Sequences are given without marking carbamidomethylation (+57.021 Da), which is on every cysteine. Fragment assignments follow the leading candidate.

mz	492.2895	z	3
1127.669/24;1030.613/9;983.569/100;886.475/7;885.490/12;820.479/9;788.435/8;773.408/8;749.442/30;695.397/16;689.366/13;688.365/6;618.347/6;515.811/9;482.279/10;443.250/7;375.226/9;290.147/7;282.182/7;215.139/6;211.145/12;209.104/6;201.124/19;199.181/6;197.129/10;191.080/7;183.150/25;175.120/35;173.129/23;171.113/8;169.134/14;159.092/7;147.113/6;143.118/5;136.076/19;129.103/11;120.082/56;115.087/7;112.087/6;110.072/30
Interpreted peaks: 110.072 = immonium H; 112.087 = immonium R-NH3; 120.082 = immonium F; 143.118 = int GL-CO; 171.113 = int GL; 173.129 = a2; 175.120 = y1; 183.150 = int PL-CO; 201.124 = b2; 209.104 = int HA; 211.145 = int PL; 282.182 = int PLA; 375.226 = y7++; 482.279 = y4; 515.811 = y10++; 749.442 = y7; 820.479 = y8; 1030.613 = y10; 1127.669 = y11
Peptide call: SLFPPLAPGLHAVR (confidence 99%)
Modifications: none
Molecular formula: C70H111N19O16
Error: +0.7 ppm
Intensity explained: 54%
Species: Streptomyces rimosus

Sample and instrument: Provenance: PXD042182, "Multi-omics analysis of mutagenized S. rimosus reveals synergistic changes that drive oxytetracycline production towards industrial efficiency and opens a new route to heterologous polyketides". Source species: Streptomyces rimosus subsp. rimosus. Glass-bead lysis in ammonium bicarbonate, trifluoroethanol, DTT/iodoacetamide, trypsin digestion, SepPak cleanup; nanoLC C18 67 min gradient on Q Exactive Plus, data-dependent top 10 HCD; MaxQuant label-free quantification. Experimental condition: material: cells. The digestion used trypsin. Fragment peaks have been charge-reduced to 1+ wherever their charge could be determined.